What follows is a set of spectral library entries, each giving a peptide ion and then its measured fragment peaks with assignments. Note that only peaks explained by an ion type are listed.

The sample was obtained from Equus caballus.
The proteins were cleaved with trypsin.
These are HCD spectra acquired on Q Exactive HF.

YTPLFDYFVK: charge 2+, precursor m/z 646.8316
120.081 : 100 = F immonium
129.102 : 81 = y1-H2O
130.087 : 20 = y1-NH3
136.075 : 80 = Y immonium
147.113 : 35 = y1
237.123 : 49 = a2
246.182 : 16 = y2
265.118 : 15 = b2
358.211 : 10 = internal-PLF
393.250 : 13 = y3
426.166 : 19 = internal-FDY
473.237 : 26 = internal-PLFD
514.776 : 15 = y8^2
556.312 : 16 = y4
636.304 : 15 = internal-PLFDY
671.335 : 14 = y5
783.376 : 17 = internal-PLFDYF
818.405 : 63 = y6
931.486 : 27 = y7
1028.551 : 33 = y8
ID confidence: 0.99